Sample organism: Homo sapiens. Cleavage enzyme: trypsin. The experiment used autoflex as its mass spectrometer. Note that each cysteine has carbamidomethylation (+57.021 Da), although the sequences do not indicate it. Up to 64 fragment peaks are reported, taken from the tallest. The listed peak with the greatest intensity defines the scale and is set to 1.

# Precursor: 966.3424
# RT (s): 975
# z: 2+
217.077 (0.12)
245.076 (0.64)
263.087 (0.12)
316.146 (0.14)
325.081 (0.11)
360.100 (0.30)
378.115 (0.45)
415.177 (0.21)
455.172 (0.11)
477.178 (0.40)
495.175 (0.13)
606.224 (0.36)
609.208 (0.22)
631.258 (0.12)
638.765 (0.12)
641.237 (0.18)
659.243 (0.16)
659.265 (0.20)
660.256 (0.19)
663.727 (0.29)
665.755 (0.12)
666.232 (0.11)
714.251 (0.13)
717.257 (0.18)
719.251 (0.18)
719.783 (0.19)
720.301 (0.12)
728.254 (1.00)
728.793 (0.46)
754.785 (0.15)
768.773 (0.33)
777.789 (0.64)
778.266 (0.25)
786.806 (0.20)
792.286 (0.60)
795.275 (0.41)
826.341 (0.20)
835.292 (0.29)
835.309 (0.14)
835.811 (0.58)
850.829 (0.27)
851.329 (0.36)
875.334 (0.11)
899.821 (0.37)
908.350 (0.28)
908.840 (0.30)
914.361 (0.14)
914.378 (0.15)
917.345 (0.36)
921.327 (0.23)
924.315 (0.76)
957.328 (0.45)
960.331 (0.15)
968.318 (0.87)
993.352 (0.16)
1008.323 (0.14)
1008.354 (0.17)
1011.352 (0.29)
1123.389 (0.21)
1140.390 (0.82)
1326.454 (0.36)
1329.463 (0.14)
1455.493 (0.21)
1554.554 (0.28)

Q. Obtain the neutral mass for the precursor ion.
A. M = (m/z − 1.00728) × 2 = 1930.670 Da.

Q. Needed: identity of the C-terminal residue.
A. Aspartate (D).

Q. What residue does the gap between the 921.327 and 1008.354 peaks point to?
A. Taking the difference yields 87.027, in agreement with serine (S), residue mass 87.032.

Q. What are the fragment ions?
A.
263.087	y2 +ED
378.115	y3 +D
477.178	y4 +V
606.224	y5 +E
792.286	y7 +GE
921.327	y8 +E
1008.354	y9 +S
495.175	b5
609.208	b7 +GG
666.232	b8 +G
795.275	b9 +E
924.315	b10 +E
1011.352	b11 +S
1140.390	b12 +E
1326.454	b14 +GE
663.727	b14^2+
1455.493	b15 +E
728.254	b15^2+
1554.554	b16 +V
777.789	b16^2+
835.309	b17^2+ +D
899.821	b18^2+ +E
245.076	y2-H2O
360.100	y3-H2O
717.257	y6-H2O
826.341	b10-H3PO4
993.352	b11-H2O
719.251	b15-H2O^2+
728.793	b16-H3PO4^2+
768.773	b16-H2O^2+
850.829	b18-H3PO4^2+
917.345	parent-H3PO4^2+
957.328	parent-H2O^2+
851.329	b18-H3PO4^2+ M+1

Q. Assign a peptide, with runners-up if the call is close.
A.
1. RGGGS[+79.9663]GGGEESEGEEVDED [very high, 99%]

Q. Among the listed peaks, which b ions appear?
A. b5, b7, b8, b9, b10, b11, b12, b14, b15, b16, b17 and b18.

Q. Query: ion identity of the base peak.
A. m/z 728.254 is identified as b15^2+, representing the first 15 residues (RGGGSGGGEESEGEE), charge 2+.

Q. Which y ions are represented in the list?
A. y2, y3, y4, y5, y7, y8 and y9.

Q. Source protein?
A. Transcriptional regulator protein Pur-beta (PURB, Q96QR8), residues 294 to 312.